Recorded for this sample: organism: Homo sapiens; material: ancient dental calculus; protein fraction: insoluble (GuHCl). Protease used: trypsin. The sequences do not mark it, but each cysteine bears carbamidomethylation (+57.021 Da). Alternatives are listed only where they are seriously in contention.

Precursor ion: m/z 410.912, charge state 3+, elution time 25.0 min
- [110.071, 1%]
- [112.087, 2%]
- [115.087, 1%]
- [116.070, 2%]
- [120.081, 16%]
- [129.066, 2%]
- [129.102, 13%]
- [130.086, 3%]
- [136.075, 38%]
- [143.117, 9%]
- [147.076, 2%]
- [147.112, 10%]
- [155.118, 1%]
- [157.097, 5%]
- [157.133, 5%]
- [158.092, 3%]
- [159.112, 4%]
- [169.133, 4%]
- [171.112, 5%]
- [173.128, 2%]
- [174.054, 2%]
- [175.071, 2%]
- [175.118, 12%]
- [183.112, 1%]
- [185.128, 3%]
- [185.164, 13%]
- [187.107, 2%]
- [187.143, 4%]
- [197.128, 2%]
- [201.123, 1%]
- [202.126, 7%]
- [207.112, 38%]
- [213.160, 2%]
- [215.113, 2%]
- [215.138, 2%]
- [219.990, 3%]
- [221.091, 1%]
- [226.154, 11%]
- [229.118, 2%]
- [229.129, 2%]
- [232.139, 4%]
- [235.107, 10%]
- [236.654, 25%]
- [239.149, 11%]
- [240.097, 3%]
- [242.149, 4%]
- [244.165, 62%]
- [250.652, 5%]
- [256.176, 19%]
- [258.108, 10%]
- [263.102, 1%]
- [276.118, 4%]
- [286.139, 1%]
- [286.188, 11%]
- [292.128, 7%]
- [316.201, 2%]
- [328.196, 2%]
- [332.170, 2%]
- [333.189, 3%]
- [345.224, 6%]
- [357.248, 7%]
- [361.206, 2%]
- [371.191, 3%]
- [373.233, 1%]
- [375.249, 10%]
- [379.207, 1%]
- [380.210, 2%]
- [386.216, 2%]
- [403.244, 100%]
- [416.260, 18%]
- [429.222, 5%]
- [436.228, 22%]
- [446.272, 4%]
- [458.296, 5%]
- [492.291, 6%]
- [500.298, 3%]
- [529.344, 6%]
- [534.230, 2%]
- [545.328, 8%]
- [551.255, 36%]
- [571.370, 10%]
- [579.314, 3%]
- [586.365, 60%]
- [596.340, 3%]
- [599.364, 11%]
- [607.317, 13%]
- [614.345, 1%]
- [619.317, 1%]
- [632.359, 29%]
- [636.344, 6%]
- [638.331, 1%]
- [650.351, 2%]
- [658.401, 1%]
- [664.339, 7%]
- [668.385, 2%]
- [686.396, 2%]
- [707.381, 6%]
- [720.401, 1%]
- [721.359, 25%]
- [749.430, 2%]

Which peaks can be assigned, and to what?
112.087 (immonium R-NH3), 120.081 (b2-NH3++), 129.102 (y1-H2O), 130.086 (y1-NH3), 147.112 (y1), 202.126 (b3++), 226.154 (y2-H2O), 239.149 (b2-NH3), 244.165 (y2), 250.652 (b4++), 256.176 (b2), 258.108 (SST-H2O internal), 276.118 (SST internal), 357.248 (y3), 371.191 (PVSS internal), 375.249 (a3), 386.216 (b3-NH3), 403.244 (b3), 458.296 (y4), 500.298 (b4), 545.328 (y5), 571.370 (a5), 599.364 (b5), 614.345 (y6-H2O), 632.359 (y6), 658.401 (a6), 668.385 (b6-H2O), 686.396 (b6)

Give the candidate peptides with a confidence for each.
VRFPVSSTLPK
Chance of being right: 99%